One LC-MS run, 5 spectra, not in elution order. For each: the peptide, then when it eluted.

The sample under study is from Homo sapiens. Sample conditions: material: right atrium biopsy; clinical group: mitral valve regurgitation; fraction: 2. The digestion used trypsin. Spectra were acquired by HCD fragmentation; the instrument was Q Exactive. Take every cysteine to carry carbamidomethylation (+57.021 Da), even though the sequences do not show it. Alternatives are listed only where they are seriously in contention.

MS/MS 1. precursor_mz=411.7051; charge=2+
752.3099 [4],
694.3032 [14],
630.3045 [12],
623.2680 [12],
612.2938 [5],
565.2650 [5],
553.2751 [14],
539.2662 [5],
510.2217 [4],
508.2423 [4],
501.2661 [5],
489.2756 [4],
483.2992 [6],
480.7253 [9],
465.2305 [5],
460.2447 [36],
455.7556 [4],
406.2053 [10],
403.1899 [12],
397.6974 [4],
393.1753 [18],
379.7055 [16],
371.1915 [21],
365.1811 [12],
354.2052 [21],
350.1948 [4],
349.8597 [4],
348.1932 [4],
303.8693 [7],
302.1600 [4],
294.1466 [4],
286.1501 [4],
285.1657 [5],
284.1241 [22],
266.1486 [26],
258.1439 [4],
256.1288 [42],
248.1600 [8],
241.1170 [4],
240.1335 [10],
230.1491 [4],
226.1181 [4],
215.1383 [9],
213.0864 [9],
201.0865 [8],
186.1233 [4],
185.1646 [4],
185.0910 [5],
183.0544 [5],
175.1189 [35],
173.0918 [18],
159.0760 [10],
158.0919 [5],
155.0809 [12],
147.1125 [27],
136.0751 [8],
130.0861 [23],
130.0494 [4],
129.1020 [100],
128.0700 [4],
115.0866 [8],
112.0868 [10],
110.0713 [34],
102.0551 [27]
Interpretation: KEEAAM[Oxidation]K
Estimated confidence: confident, 99%
Matched peaks: E immonium = 102.0551, y1-H2O = 129.1020, y1-NH3 = 130.0861, y1 = 147.1125, a2 = 230.1491, b2-H2O = 240.1335, b2-NH3 = 241.1170, b5-H2O(2+) = 256.1288, b2 = 258.1439, y2 = 294.1466, y3 = 365.1811, parent-CH4SO(2+) = 379.7055, parent-NH3(2+) = 403.1899, y5-CH4SO = 501.2661, y5 = 565.2650, b6-CH4SO = 612.2938, y6-CH4SO = 630.3045, y6 = 694.3032
tR = 3.4 min

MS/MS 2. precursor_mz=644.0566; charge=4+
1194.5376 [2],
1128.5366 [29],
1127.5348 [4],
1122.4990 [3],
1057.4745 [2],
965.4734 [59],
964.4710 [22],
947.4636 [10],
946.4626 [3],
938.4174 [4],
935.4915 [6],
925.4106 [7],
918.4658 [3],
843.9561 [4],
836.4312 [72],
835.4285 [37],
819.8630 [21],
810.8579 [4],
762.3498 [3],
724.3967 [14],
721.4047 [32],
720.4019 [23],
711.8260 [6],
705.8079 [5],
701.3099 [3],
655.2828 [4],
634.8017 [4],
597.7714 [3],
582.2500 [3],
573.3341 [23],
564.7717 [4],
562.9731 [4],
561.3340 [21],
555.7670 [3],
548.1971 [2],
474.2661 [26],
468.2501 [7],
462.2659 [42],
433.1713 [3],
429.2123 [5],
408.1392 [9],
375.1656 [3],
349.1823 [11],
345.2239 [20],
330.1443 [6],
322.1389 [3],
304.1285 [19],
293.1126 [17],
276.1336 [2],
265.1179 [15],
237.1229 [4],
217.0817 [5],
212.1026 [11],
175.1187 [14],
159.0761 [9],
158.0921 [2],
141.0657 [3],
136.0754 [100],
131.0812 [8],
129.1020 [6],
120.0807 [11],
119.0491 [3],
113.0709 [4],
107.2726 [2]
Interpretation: TDLN[Deamidated]HENLKGGDDLDPNYVLSSR
Estimated confidence: probable, 85%
Also possible: TDLNHEN[Deamidated]LKGGDDLDPNYVLSSR (unlikely, 10%)
Matched peaks, taking the likeliest candidate: Y immonium = 136.0754, y1-NH3 = 158.0921, y1 = 175.1187, b2 = 217.0817, y3 = 349.1823, PNY internal = 375.1656, y4 = 462.2659, y8(2+) = 468.2501, y5 = 561.3340, b5 = 582.2500, b13(2+) = 705.8079, y6 = 724.3967, b14(2+) = 762.3498, b15-H2O(2+) = 810.8579, b15(2+) = 819.8630, y8-NH3 = 918.4658, b17(2+) = 925.4106, y8 = 935.4915, b8 = 938.4174
tR = 41.2 min

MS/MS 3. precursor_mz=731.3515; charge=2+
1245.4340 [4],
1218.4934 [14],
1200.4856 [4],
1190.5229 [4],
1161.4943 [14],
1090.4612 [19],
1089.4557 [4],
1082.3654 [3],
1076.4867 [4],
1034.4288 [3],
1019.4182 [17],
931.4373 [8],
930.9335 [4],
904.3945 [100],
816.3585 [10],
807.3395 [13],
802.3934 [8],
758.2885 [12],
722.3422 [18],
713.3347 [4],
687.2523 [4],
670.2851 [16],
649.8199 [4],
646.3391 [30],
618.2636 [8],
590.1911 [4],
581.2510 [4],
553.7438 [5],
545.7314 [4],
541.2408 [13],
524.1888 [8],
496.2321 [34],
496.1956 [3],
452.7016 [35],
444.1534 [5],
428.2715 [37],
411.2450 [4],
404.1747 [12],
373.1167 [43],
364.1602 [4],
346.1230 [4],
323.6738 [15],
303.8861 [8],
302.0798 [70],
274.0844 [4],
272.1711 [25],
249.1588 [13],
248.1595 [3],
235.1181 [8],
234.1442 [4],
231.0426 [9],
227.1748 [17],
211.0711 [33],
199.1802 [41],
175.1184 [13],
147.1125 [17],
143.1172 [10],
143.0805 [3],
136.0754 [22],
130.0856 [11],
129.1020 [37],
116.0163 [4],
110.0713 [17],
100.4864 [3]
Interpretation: LIEDTEDW[Dioxidation]RPR
Estimated confidence: probable, 90%
Matched peaks: y1 = 175.1184, a2 = 199.1802, b2 = 227.1748, y2 = 272.1711, EDT internal = 346.1230, y3-NH3 = 411.2450, y3 = 428.2715, y7(2+) = 496.2321, y8(2+) = 553.7438, y9(2+) = 618.2636, y4 = 646.3391, parent-H2O(2+) = 722.3422, b7 = 816.3585, b8 = 1034.4288, y8-NH3 = 1089.4557, b9 = 1190.5229, y9-NH3 = 1218.4934
tR = 21.8 min

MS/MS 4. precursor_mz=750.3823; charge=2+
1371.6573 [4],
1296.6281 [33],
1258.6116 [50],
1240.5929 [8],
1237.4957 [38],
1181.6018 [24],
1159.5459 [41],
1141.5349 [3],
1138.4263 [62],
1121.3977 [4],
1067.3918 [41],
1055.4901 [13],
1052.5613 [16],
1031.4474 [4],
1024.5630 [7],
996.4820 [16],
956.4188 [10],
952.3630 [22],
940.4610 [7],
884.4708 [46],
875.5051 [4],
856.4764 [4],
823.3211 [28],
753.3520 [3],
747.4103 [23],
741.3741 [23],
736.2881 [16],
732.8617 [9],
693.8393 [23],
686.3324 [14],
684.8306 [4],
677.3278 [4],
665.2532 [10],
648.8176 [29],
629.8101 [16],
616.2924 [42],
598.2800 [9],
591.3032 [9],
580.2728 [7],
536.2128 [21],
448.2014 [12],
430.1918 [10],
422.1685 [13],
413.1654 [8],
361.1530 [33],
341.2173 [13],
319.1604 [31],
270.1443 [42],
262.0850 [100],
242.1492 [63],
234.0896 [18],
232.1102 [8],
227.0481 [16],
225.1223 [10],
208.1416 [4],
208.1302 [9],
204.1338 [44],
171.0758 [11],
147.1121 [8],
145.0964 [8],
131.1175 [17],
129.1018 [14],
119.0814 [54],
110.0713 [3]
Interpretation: IQVYSRHPAEN[Deamidated]GK
Estimated confidence: confident, 99%
Matched peaks: H immonium = 110.0713, y1-H2O = 129.1018, y1 = 147.1121, y2 = 204.1338, b2-NH3 = 225.1223, b2 = 242.1492, y3 = 319.1604, b3 = 341.2173, PAEN[Deamidated] internal = 413.1654, y4-H2O = 430.1918, y4 = 448.2014, y10(2+) = 580.2728, y6-H2O = 598.2800, y6 = 616.2924, y11(2+) = 629.8101, b11(2+) = 648.8176, b12(2+) = 677.3278, y12-H2O(2+) = 684.8306, y12(2+) = 693.8393, parent-H2O(2+) = 741.3741, b6 = 747.4103, y7 = 753.3520, a7 = 856.4764, b7 = 884.4708, y9 = 996.4820, a9 = 1024.5630, b9 = 1052.5613, y10-H2O = 1141.5349, y10 = 1159.5459, b10 = 1181.6018, y11-H2O = 1240.5929, y11 = 1258.6116, b11 = 1296.6281
tR = 12.1 min

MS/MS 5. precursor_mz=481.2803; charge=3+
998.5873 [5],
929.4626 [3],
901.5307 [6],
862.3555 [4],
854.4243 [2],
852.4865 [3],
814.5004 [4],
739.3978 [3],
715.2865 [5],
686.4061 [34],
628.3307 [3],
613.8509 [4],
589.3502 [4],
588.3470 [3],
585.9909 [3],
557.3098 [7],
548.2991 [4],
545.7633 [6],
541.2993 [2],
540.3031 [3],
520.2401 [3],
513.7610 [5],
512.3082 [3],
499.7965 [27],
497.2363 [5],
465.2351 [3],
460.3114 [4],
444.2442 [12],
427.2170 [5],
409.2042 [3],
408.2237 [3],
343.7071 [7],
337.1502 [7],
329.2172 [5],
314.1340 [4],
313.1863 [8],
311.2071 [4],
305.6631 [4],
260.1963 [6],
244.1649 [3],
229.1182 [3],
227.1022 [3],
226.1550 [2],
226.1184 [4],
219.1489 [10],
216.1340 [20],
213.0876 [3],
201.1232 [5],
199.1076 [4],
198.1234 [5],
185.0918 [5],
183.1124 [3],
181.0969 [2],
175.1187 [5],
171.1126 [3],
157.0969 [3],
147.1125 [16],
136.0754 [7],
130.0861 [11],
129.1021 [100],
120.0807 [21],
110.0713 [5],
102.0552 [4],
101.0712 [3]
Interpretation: SKIDPSKPESILK
Estimated confidence: confident, 99%
Matched peaks: E immonium = 102.0552, y1-H2O = 129.1021, y1-NH3 = 130.0861, y1 = 147.1125, PS-CO internal = 157.0969, SI-H2O internal = 183.1124, PS internal = 185.0918, b2-H2O = 198.1234, b2-NH3 = 199.1076, SI internal = 201.1232, DP internal = 213.0876, b2 = 216.1340, KP internal = 226.1550, PE internal = 227.1022, ID internal = 229.1182, y2 = 260.1963, b6-H2O(2+) = 305.6631, b3-H2O = 311.2071, PSK internal = 313.1863, PES internal = 314.1340, b3 = 329.2172, y6(2+) = 343.7071, b4-NH3 = 427.2170, b4 = 444.2442, y4 = 460.3114, y9(2+) = 499.7965, PESIL internal = 540.3031, b5 = 541.2993, y10-H2O(2+) = 548.2991, y10(2+) = 557.3098, y5 = 589.3502, y11(2+) = 613.8509, b6 = 628.3307, y6 = 686.4061, b7-NH3 = 739.3978, y7 = 814.5004, y8 = 901.5307, y9 = 998.5873
tR = 26.9 min